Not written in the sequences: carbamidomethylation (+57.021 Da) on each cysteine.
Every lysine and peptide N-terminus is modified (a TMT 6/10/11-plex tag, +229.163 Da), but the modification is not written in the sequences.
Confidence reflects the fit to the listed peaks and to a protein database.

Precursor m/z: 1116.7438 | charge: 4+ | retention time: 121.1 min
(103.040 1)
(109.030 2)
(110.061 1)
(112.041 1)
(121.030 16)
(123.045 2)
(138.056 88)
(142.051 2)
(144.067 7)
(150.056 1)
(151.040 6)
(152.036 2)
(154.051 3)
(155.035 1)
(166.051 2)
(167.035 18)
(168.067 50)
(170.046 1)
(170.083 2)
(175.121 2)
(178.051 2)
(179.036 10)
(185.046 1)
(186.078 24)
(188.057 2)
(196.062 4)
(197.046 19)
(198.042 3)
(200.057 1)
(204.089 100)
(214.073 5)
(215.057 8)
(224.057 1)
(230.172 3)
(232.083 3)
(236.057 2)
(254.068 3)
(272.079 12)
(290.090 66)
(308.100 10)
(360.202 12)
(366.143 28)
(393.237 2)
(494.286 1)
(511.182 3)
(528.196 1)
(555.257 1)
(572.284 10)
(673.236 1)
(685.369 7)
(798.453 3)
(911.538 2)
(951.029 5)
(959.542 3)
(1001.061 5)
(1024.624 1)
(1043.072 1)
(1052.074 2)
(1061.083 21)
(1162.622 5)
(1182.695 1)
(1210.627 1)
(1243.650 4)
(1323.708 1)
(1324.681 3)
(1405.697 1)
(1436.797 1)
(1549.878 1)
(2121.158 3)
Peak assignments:
mz,ion
175.121,y1
360.202,y3
572.284,y5
685.369,y6
798.453,y7
911.538,y8
1024.624,y9
1182.695,y11
393.237,b1
494.286,b2
555.257,y5-NH3
138.056,oxonium HexNAc fragment
144.067,oxonium HexNAc fragment
168.067,oxonium HexNAc-2H2O
186.078,oxonium HexNAc-H2O
204.089,oxonium HexNAc
290.090,oxonium NeuGc-H2O
308.100,oxonium NeuGc
366.143,oxonium HexHexNAc
528.196,oxonium Hex2HexNAc
959.542,Y0 2+
1061.083,Y1 2+
1162.622,Y2 2+
1243.650,Y3 2+
1324.681,Y4 2+
1405.697,Y5 2+
2121.158,Y1
230.172,intact tag
Possible peptides:
* YTGNASALLILPDQGR, glycosylated (about 2545 Da of glycan, composition uncertain), taking the precursor as the M+1 isotope peak (very likely)
Measured neutral mass: 4462.946 Da

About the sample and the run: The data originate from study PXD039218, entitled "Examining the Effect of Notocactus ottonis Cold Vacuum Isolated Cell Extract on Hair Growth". Conditions of this sample: organism: Mus musculus; material: skin; treatment: vehicle (propylene glycol, ethanol, water); time: 1 week; fraction: 4. Digestion was done with trypsin. Fragmentation: HCD; instrument: Q Exactive.